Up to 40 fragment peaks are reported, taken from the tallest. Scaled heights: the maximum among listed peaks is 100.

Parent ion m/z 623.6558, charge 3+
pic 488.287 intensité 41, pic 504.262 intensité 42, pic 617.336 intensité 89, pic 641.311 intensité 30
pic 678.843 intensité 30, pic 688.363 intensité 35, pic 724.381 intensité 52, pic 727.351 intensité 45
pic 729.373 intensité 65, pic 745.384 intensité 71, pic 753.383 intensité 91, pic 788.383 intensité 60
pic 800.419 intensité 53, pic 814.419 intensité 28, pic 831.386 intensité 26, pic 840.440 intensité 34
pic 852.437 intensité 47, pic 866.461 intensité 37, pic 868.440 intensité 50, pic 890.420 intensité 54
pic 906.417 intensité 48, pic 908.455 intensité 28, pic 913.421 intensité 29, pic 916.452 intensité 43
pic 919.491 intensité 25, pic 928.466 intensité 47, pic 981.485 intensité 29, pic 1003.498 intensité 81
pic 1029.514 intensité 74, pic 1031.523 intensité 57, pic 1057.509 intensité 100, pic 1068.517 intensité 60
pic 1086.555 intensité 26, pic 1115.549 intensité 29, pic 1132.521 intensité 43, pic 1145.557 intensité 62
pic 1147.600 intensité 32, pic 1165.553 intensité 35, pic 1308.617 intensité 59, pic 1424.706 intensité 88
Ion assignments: {"504.262": "y4", "617.336": "y5", "868.440": "y7", "1031.523": "y8", "1145.557": "y9", "1308.617": "y10", "1115.549": "b9", "788.383": "b13-18(2+)"}
Rank 1: SFVKVYNYNHLMPTR
Conf.: 99%
Competing matches: none found
Molecular formula: C86H129N23O22S
Explained intensity: 23%
Cleavages seen: 7 of 14
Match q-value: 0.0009
Taxon: Mus musculus

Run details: The sample comes from Mus musculus. Sample details: strain: CBB6F1; material: mandible (dentary); genotype: wild type; treatment: post-mortem at 21 °C; time: 24 h post-mortem. Proteins were proteolysed with trypsin. Tandem mass spectra were obtained on Q Exactive.